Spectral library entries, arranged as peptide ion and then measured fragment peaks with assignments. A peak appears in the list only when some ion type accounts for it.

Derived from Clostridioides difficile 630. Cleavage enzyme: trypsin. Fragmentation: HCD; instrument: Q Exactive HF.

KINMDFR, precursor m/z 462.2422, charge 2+
101.108 38 a1
120.081 140 immonium F
129.114 13 immonium R
158.093 46 y1-NH3
175.119 148 y1
214.192 53 a2
224.176 61 b2-H2O
225.160 17 b2-NH3
228.135 14 internal IN
242.186 34 b2
246.090 44 internal NM
305.162 64 y2-NH3
322.188 999 y2
338.220 16 b3-H2O
361.118 41 internal NMD
420.189 11 y3-NH3
437.215 42 y3
453.728 15 parent-NH3^2
568.254 78 y4
585.275 15 b5-NH3
602.297 65 b5
665.273 98 y5-NH3
682.298 687 y5
778.360 20 y6-NH3
795.382 444 y6
Match probability: 0.99

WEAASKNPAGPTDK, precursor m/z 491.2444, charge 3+
102.056 115 immonium E
129.103 699 y1-H2O
130.087 170 y1-NH3
147.114 211 y1
159.092 631 immonium W
173.093 26 y3-H2O^2
226.119 133 internal PAG
262.141 105 y2
288.134 119 a2
316.130 149 b2
330.177 26 internal SKN
343.181 167 y7^2
387.167 32 b3
401.215 37 internal ASKN
460.242 140 y4
499.251 42 y5-H2O
517.263 490 y5
539.251 54 internal PAGPTD
543.280 39 y11^2
578.801 168 y12^2
588.298 243 y6
634.318 28 y13-H2O^2
643.325 41 y13^2
685.354 999 y7
770.354 41 b7-NH3
799.400 265 y8
927.493 41 y9
Match probability: 0.99

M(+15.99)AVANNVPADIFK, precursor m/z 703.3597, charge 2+
120.081 134 immonium F
129.103 115 y1-H2O
130.086 64 y1-NH3
147.113 117 y1
155.082 89 b2-CH4SO
186.087 57 internal AN
186.124 28 internal NV-CO
191.085 379 a2
214.120 27 internal NV
219.080 568 b2
229.093 61 internal NN
229.118 18 internal DI
254.150 209 b3-CH4SO
276.169 18 y2-H2O
284.124 222 internal PAD
290.152 66 a3
294.181 134 y2
300.133 92 internal ANN
318.149 654 b3
325.186 36 b4-CH4SO
328.161 34 internal NNV
389.185 30 b4
397.208 143 internal PADI
399.199 83 internal VANN
407.265 83 y3
522.293 36 y4
544.277 82 internal PADIF
575.314 15 y5-H2O
593.334 19 y5
600.244 58 b6-NH3
617.274 29 b6
672.369 34 y6-H2O
690.383 999 y6
699.318 34 b7-NH3
716.340 60 b7
789.450 159 y7
903.494 108 y8
1000.515 25 y9-NH3
1017.539 191 y9
1071.547 68 y10-NH3
1088.573 357 y10
Match probability: 0.99

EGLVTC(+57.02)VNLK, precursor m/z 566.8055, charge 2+
102.056 22 a1
129.103 98 y1-H2O
130.086 58 y1-NH3
133.043 27 immonium C(cam)
143.118 16 internal GL-CO
147.113 82 y1
159.077 22 a2
169.061 152 b2-H2O
171.113 16 internal GL
173.128 63 internal VT-CO
183.113 14 internal VT-H2O
185.165 93 internal LV-CO
187.072 327 b2
200.139 25 internal NL-CO
201.124 151 internal VT
213.159 15 internal LV
214.118 13 internal VN
228.134 12 internal NL
260.108 21 internal C(+57.02)V
260.197 69 y2
262.086 91 internal TC(+57.02)
272.160 44 a3
282.144 96 b3-H2O
300.156 201 b3
327.201 14 internal VNL
343.143 19 internal VTC(+57.02)-H2O
357.213 63 y3-NH3
361.153 47 internal VTC(+57.02)
367.699 22 y6^2
371.228 43 internal GLVT
374.241 190 y3
381.212 22 b4-H2O
464.766 12 y8-H2O^2
473.310 134 y4
475.196 95 internal TC(+57.02)VN
482.262 47 b5-H2O
487.236 19 internal C(+57.02)VNL
633.338 319 y5
716.376 26 y6-H2O
717.360 22 y6-NH3
734.387 999 y6
815.445 25 y7-H2O
833.456 412 y7
946.549 17 y8
Match probability: 0.99